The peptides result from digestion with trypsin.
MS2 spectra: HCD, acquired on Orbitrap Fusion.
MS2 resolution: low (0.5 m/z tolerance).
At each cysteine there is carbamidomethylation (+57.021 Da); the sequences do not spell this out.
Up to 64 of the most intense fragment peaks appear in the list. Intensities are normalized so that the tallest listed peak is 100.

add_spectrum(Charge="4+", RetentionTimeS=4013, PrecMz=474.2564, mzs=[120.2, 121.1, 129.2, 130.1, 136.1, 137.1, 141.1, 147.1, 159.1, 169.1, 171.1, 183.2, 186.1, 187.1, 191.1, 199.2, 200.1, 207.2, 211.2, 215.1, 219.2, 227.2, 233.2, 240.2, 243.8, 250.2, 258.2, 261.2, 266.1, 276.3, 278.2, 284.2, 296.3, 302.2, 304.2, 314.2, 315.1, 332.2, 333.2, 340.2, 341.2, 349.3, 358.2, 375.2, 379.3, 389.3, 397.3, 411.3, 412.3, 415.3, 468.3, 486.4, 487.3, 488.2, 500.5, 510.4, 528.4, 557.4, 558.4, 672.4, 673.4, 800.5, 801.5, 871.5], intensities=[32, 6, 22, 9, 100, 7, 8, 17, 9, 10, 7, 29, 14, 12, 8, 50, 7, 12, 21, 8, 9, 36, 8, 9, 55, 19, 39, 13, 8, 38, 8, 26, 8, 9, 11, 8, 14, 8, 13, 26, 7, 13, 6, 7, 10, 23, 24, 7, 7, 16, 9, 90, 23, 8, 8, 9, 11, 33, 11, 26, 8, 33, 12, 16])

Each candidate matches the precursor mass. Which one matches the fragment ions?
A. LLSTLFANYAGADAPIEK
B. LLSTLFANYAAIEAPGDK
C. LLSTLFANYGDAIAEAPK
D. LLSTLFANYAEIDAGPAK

The answer is A.

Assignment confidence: 0.99
Peak identities: {"120.2": "immonium F", "129.2": "y1-H2O", "136.1": "immonium Y", "147.1": "y1", "199.2": "a2", "227.2": "b2", "243.8": "y4^2", "258.2": "y2-H2O", "276.3": "y2", "314.2": "b3", "389.3": "y3", "397.3": "b4-H2O", "415.3": "b4", "486.4": "y4", "487.3": "y4 isotope", "510.4": "b5-H2O", "528.4": "b5", "557.4": "y5", "558.4": "y5 isotope", "672.4": "y6", "673.4": "y6 isotope", "800.5": "y8", "801.5": "y8 isotope", "871.5": "y9"}